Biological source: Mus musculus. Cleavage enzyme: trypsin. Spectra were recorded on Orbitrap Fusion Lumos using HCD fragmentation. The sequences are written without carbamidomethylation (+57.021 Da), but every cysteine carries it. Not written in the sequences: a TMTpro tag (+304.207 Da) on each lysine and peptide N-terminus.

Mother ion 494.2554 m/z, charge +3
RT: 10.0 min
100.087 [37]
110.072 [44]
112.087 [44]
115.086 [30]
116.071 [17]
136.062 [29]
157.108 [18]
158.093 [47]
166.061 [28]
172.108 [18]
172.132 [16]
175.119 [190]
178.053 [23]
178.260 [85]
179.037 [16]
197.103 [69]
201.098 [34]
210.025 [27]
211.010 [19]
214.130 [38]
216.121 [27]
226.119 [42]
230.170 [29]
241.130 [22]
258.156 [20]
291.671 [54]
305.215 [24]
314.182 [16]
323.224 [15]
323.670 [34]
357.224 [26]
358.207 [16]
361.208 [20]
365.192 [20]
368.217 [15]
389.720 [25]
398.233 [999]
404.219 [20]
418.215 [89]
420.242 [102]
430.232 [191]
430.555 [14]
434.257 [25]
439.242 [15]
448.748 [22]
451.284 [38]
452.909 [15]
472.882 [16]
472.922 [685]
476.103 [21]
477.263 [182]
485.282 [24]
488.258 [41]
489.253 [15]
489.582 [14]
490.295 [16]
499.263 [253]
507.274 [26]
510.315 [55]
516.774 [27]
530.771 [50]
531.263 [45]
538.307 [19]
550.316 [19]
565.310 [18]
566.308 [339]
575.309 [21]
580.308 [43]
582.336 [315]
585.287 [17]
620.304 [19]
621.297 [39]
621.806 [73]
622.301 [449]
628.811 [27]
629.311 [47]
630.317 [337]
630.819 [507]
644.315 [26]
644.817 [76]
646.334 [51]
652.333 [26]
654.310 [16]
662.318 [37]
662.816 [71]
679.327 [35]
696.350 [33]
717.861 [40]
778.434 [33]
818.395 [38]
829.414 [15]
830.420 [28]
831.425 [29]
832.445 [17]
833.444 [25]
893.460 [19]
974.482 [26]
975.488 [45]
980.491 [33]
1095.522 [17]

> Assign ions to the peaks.
175.12 (y1 +R) | 646.33 (y5) | 323.67 (y5++) | 430.23 (y7++ +GR) | 974.48 (y8 +D) | 531.26 (y9++ +S) | 420.24 (b1 +D) | 507.27 (b2 +S) | 622.30 (b3 +D) | 679.33 (b4 +G) | 418.22 (b5++ +R) | 530.77 (b7++ +PQ) | 580.31 (b8++ +V) | 157.11 (y1-H2O) | 158.09 (y1-NH3) | 258.16 (y2-CH4SO) | 357.22 (y3-CH4SO) | 485.28 (y4-CH4SO) | 582.34 (y5-CH4SO) | 629.31 (y5-NH3) | 291.67 (y5-CH4SO++) | 398.23 (y7-CH4SO++) | 499.26 (y9-CH4SO++) | 818.40 (b5-NH3) | 644.82 (b9-H2O++) | 472.92 (p-CH4SO+++) | 439.24 (internal GRPQ) | 112.09 (imm(R-NH3)) | 305.22 (cleaved tag)

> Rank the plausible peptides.
#1 DSDGRPQVM(ox)R: 0.99